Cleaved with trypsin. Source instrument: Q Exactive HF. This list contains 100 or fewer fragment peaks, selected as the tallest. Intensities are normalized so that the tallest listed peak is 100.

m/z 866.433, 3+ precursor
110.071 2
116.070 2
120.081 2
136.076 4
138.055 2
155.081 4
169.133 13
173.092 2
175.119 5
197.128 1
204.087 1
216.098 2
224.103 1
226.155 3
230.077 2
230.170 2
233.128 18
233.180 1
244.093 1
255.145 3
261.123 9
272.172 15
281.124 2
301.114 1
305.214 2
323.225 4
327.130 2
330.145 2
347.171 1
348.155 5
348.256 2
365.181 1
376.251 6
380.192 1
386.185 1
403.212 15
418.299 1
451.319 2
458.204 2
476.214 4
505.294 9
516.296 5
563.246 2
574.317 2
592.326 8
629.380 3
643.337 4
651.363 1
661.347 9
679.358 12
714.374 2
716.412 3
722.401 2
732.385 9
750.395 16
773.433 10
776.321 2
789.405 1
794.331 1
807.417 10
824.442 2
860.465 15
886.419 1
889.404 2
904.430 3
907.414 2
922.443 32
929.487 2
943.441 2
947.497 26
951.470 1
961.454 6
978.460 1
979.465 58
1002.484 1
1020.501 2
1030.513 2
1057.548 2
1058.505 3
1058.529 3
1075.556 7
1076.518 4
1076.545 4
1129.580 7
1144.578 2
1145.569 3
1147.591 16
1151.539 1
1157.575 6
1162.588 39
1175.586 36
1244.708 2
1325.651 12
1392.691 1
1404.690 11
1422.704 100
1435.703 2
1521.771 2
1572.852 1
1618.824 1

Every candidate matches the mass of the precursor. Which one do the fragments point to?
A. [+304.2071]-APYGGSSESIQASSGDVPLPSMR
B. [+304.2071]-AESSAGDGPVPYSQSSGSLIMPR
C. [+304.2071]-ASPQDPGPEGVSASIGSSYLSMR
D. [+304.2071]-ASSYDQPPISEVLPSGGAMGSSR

It's B: [+304.2071]-AESSAGDGPVPYSQSSGSLIMPR. In terms of matched b and y ions, the counts are 4 for A, 26 for B, 2 for C and 2 for D.

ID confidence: 0.99
Peak identities: [(136.076, "Imm-Y"), (155.081, "int(GP)"), (169.133, "int(PV-CO)"), (175.119, "y(1)"), (197.128, "int(PV)"), (216.098, "int(SQ)"), (230.077, "int(GDG)"), (233.128, "int(PY-CO)"), (244.093, "int(AGD)"), (255.145, "y(2)-NH3"), (261.123, "int(PY)"), (272.172, "y(2)"), (301.114, "int(AGDG)"), (305.214, "cleaved tag"), (327.130, "int(GDGP)"), (330.145, "int(PYS-H2O)"), (348.155, "int(PYS)"), (348.256, "a(1)"), (376.251, "b(1)"), (386.185, "y(3)-NH3"), (403.212, "y(3)"), (476.214, "int(PYSQ)"), (505.294, "b(2)"), (516.296, "y(4)"), (563.246, "int(PYSQS)"), (574.317, "b(3)-H2O"), (592.326, "b(3)"), (629.380, "y(5)"), (651.363, "a(4)"), (661.347, "b(4)-H2O"), (679.358, "b(4)"), (716.412, "y(6)"), (722.401, "a(5)"), (732.385, "b(5)-H2O"), (750.395, "b(5)"), (773.433, "y(7)"), (789.405, "b(6)-H2O"), (807.417, "b(6)"), (860.465, "y(8)"), (904.430, "b(7)-H2O"), (922.443, "b(7)"), (929.487, "y(9)-H2O"), (947.497, "y(9)"), (951.470, "a(8)"), (961.454, "b(8)-H2O"), (979.465, "b(8)"), (1057.548, "y(10)-H2O"), (1058.505, "b(9)-H2O"), (1058.529, "y(10)-NH3"), (1075.556, "y(10)"), (1076.518, "b(9)"), (1144.578, "y(11)-H2O"), (1145.569, "y(11)-NH3"), (1147.591, "a(10)"), (1157.575, "b(10)-H2O"), (1162.588, "y(11)"), (1175.586, "b(10)"), (1325.651, "y(12)"), (1404.690, "y(13)-H2O"), (1422.704, "y(13)"), (1435.703, "b(12)"), (1521.771, "y(14)"), (1618.824, "y(15)")]